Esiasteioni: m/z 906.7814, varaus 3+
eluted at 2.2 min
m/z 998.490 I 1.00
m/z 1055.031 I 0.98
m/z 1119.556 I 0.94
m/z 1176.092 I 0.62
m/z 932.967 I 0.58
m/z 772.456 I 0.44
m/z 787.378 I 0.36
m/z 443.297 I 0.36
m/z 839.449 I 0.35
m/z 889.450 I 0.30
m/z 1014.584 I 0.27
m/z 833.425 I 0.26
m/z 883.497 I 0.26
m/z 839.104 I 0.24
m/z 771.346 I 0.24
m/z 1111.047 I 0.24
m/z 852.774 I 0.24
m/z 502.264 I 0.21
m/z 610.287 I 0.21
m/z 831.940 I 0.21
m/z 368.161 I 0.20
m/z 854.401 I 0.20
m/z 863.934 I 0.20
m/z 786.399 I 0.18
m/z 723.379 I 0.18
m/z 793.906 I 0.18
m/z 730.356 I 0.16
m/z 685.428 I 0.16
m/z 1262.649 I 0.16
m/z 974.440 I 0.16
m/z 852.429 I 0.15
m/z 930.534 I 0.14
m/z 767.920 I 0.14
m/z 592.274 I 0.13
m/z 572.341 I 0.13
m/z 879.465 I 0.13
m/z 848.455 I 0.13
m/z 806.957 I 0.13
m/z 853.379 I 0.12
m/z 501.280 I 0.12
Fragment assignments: b3 368.161 | y4 443.297 | y5 572.341 | b5-H2O 592.274 | b5 610.287 | y6 685.428 | b6 723.379 | b13^2+ 771.346 | y7 772.456 | y14^2+ 831.940 | y21^3+ 833.425 | y22^3+ 852.429 | y8-H2O 883.497 | y15^2+ 889.450 | y16^2+ 932.967 | y17^2+ 998.490 | y9 1014.584 | y18^2+ 1055.031 | y19-NH3^2+ 1111.047 | y19^2+ 1119.556 | y20^2+ 1176.092
Best match: YGFLEIMSDEAREYLESLEPAKK
Estimated probability: 99%
Modifications: none; Calculated monoisotopic mass: 2717.3258 Da; Backbone bonds with an ion: 15 of 22

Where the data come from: Protease: trypsin. The peptide ions were fragmented by CID; the mass spectrometer was LTQ Orbitrap Velos.